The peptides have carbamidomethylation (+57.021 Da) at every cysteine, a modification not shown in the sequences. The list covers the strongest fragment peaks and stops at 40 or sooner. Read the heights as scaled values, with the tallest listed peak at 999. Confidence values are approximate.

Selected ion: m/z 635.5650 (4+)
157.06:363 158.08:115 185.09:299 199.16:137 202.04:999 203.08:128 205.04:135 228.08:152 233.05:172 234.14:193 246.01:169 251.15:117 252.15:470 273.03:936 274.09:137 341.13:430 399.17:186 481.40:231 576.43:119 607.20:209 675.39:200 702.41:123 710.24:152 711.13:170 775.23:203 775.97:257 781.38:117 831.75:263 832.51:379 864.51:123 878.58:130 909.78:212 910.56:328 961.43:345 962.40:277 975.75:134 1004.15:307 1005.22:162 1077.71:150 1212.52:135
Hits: {"SNAIFGMGVLAEHGGHPAQEHFPK[Label:13C(6)15N(2)]": "confident, 99%"}
Mods: a heavy SILAC label on K24; Theoretical neutral mass: 2538.2318 Da; Bonds covered: 14 of 23; Source protein: Importin-4 (IPO4, Q8TEX9); Precursor neutral mass: 2538.231 Da
Ion assignments: b2 = 202.04 | b3 = 273.03 | y2 = 252.15 | y8 = 961.43 | y19 2+ = 1004.15 | y15 2+ = 831.75 | y8 2+ = 481.40 | y17 2+ = 909.78 | y17 3+ or y11 2+ = 607.20 | y14 2+ = 775.23 | y12 2+ = 675.39 | y2-H2O = 234.14 | y3 = 399.17 | y20 2+ = 1077.71 | y11 = 1212.52 | y18 2+ = 975.75 | y7 = 864.51

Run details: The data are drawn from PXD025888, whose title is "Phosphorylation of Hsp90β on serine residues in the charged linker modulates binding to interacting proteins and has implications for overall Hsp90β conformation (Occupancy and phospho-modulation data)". Species: Homo sapiens. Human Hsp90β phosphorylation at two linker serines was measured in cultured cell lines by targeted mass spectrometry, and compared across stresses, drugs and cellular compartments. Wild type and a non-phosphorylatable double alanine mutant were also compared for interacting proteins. The instrument was Orbitrap Fusion. Expect fragment mass errors of up to 0.5 m/z.